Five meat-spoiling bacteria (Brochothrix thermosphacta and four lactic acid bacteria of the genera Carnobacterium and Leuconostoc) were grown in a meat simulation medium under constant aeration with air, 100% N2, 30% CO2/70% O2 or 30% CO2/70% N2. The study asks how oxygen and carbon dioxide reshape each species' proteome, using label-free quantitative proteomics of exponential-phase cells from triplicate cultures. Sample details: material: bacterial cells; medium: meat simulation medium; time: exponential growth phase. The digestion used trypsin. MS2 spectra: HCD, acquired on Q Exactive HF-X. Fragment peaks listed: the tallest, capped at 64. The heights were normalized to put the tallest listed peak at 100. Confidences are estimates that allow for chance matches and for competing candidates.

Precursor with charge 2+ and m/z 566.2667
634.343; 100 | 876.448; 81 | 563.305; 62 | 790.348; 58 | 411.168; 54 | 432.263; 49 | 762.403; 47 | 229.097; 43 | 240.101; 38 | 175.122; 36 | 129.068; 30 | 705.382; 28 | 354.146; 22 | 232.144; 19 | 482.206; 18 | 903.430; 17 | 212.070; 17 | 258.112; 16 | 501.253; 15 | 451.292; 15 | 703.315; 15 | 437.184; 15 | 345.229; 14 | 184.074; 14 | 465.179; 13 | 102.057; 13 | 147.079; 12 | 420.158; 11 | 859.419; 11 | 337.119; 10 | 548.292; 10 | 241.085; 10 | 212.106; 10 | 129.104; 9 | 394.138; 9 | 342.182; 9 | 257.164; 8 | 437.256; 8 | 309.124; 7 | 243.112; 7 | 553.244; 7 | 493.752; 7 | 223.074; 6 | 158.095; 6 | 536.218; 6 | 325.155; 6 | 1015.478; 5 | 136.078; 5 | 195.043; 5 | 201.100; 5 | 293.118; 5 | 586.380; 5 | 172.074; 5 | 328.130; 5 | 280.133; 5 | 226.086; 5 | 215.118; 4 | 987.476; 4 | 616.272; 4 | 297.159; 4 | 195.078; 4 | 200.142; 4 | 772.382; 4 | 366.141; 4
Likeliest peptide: NNISSDYYR (near certain, 99%)
Formula: C48H70N14O18
Explained intensity: 21%
Cleavages seen: 5 of 8
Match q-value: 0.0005
From protein: Putative lipoprotein (yerH, A0A1D2KNC1)
Species: Brochothrix thermosphacta
Order not fixed by the main ion series: S5-D6
Marked peaks:
136.078 → imm Y
158.095 → y1-NH3
175.122 → y1
201.100 → a2
212.070 → b2-NH3
229.097 → b2
325.155 → b3-NH3
342.182 → b3
501.253 → y3
703.315 → y5
790.348 → y6
903.430 → y7